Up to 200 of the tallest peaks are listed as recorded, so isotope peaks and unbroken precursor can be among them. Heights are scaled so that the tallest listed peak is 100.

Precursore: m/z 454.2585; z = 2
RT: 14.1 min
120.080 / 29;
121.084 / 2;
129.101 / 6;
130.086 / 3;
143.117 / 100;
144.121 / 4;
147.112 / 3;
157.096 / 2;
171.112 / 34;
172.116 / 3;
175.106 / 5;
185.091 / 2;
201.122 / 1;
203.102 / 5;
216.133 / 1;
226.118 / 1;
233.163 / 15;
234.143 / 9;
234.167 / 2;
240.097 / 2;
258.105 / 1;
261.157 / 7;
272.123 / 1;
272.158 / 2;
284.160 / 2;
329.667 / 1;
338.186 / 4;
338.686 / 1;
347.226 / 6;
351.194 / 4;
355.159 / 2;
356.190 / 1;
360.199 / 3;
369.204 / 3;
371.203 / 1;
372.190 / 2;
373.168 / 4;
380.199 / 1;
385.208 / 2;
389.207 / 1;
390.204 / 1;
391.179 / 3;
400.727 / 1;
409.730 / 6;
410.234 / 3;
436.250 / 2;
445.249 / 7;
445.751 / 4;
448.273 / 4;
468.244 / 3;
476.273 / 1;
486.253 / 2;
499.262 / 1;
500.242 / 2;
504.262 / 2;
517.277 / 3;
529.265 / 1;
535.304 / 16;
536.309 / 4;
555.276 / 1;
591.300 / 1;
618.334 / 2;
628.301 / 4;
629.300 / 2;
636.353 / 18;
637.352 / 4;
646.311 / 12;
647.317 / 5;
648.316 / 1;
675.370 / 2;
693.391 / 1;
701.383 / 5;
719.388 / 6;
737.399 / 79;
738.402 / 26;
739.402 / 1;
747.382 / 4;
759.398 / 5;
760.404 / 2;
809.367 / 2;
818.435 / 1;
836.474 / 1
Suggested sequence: AVTTSTLSK
Conf.: very high
Mods: none
Elemental formula: C38H70N10O15
Share of listed intensity explained: 70%
Bond coverage: 8 of 8
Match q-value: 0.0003
Protein match: Large ribosomal subunit protein eL28 (rpl-28, Q21930)
Taxon: Caenorhabditis elegans
Observed mass: 906.502 Da
Residues whose order the peaks leave open: none
Peak assignments:
129.101 → y1-H2O
130.086 → y1-NH3
143.117 → a2
144.121 → a2 iso1
147.112 → y1
171.112 → b2
172.116 → b2 iso1
175.106 → internal TT-CO
185.091 → internal TT-H2O
201.122 → internal VT
203.102 → internal TT
216.133 → y2-H2O
234.143 → y2
272.158 → b3
347.226 → y3
360.199 → y7-H2O²⁺
369.204 → y7²⁺
391.179 → internal TTST
409.730 → y8-H2O²⁺
410.234 → y8-H2O²⁺ iso1
445.249 → prec-H2O²⁺
445.751 → prec-H2O²⁺ iso1
448.273 → y4
535.304 → y5
536.309 → y5 iso1
636.353 → y6
637.352 → y6 iso1
719.388 → y7-H2O
737.399 → y7
738.402 → y7 iso1
739.402 → y7 iso2
836.474 → y8

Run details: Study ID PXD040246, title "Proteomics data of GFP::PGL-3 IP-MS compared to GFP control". The biological material was derived from Caenorhabditis elegans. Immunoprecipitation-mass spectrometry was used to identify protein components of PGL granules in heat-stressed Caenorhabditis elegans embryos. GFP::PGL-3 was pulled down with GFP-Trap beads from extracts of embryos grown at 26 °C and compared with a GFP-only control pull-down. Sample conditions: material: embryos; treatment: heat stress (26 °C); extract: GFP-Trap immunoprecipitation. Digest: trypsin. The fragmentation method was HCD, and the measurements were made on Orbitrap Exploris 480.